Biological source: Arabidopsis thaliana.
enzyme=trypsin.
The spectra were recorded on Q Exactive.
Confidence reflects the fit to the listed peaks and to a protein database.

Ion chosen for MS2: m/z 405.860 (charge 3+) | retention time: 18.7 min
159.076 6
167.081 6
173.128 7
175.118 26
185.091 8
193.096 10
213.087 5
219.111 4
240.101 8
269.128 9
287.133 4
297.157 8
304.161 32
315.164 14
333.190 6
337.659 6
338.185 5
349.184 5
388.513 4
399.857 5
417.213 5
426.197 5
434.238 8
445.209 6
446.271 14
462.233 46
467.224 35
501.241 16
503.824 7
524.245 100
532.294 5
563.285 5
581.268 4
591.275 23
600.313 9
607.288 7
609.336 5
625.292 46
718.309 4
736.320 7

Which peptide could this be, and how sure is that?
KGEFETGYER
Conf.: 0.99

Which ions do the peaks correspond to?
{"159.076": "internal TG", "175.118": "y1+", "287.133": "y2-NH3+", "297.157": "b3-H2O+", "304.161": "y2+", "315.164": "b3+", "337.659": "b6-H2O++", "399.857": "p-H2O+++", "434.238": "a4+", "445.209": "b4-NH3+", "462.233": "b4+", "467.224": "y3+", "524.245": "y4+", "591.275": "b5+", "607.288": "y5-H2O+", "625.292": "y5+", "736.320": "y6-H2O+"}

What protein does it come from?
T10O22.4 (Q9LM39), residues 252 to 261; the same sequence is also encoded elsewhere (other genes: 4).

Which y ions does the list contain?
y1, y2, y3, y4 and y5.

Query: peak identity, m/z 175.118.
The peak at m/z 175.118 belongs to y1+, i.e. the last residue (R), charge 1+.